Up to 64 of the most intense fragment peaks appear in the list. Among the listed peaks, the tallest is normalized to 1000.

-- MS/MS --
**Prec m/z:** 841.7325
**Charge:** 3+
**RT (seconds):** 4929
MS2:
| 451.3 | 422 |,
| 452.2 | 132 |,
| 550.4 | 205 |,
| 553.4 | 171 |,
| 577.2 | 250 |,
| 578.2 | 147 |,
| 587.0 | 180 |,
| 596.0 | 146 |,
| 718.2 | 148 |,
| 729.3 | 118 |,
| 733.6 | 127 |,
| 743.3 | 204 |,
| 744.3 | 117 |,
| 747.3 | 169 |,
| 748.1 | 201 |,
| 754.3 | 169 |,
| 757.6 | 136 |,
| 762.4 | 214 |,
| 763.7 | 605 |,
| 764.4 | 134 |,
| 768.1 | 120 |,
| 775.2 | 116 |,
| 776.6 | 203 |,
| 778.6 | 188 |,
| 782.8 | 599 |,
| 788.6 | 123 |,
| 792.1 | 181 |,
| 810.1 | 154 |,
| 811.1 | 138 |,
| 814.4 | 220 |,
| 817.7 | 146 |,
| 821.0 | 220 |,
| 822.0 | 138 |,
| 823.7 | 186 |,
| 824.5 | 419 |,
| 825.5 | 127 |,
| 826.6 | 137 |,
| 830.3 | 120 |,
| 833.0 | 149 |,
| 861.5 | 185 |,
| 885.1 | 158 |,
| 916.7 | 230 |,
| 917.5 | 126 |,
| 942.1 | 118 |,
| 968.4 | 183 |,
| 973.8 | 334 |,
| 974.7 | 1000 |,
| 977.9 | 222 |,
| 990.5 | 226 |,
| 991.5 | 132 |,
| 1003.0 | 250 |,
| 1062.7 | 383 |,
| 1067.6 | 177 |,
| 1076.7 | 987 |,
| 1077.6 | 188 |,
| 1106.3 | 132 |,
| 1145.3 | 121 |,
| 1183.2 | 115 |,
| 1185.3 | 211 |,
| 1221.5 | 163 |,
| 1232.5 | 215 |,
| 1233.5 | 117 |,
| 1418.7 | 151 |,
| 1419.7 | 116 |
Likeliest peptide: (+304.21)-LESAGVEVTLDHFEDGFHGC(+57.02) (prob. 0.99)
Modified residues: a TMTpro tag on the N-terminus and carbamidomethylation on C20
Monoisotopic mass: 2522.1708 Da
Error: +1.9 ppm
Intensity explained: 25%
From protein: Neutral cholesterol ester hydrolase 1 (NCEH1, Q6PIU2)
Location: 361-380
Organism: Homo sapiens
Specificity: one end was not made by the enzyme
Order not fixed by the main ion series: L1-G5, V8-D11, F13-E14, G16-H18
Peak labels:
y5: 577.2
y8: 968.4
b5: 762.4
b6: 861.5
b7: 990.5
b11: 1418.7
b12^2+: 778.6
b14^2+: 916.7
b15^2+: 973.8
b18^3+: 763.7
b19^3+: 782.8
b7 isotope: 991.5
b11 isotope: 1419.7

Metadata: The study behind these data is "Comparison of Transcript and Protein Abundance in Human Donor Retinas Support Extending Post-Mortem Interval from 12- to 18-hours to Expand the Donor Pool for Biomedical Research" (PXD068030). Biological source: Homo sapiens. Conditions of this sample: material: retina (macular punch inferior to fovea); mixed in multiplex: post-mortem interval 12 h and 18 h, 7 donors; fraction: high pH fraction 21% acetonitrile. Cleavage enzyme: trypsin. Acquired on Orbitrap Eclipse with CID. Fragments were measured at unit resolution, so match them within 0.5 m/z.